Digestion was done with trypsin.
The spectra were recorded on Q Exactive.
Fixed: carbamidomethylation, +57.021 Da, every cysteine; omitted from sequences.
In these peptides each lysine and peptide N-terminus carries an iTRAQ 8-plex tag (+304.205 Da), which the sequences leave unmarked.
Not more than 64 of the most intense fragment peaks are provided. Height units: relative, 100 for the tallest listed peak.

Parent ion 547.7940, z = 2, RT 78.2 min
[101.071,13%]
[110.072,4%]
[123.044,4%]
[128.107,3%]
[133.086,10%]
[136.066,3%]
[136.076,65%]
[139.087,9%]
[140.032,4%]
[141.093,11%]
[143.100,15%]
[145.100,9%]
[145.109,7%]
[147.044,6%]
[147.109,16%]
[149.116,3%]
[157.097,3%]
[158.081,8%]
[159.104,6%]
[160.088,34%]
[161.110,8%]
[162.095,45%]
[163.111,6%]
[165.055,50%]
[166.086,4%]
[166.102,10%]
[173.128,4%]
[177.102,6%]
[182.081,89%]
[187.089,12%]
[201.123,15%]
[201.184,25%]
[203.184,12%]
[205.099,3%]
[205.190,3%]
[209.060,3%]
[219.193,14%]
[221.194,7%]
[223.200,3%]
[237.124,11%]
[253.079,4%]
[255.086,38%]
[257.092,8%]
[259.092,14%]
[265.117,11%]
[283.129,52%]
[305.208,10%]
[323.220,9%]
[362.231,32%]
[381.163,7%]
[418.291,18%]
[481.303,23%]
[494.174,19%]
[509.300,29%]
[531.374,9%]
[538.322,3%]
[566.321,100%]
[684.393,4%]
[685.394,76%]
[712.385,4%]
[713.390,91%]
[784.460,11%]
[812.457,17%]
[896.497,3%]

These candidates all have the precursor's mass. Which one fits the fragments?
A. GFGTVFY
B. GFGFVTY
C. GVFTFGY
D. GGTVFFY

Answer: B

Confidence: 0.98
Peak identities: 182.081 [y1] | 283.129 [y2] | 362.231 [b1] | 509.300 [b2] | 566.321 [b3] | 713.390 [b4] | 812.457 [b5] | 265.117 [y2-H2O] | 481.303 [a2] | 538.322 [a3] | 685.394 [a4] | 784.460 [a5] | 173.128 [internal-VT-CO] | 201.123 [internal-VT] | 136.076 [imm Y]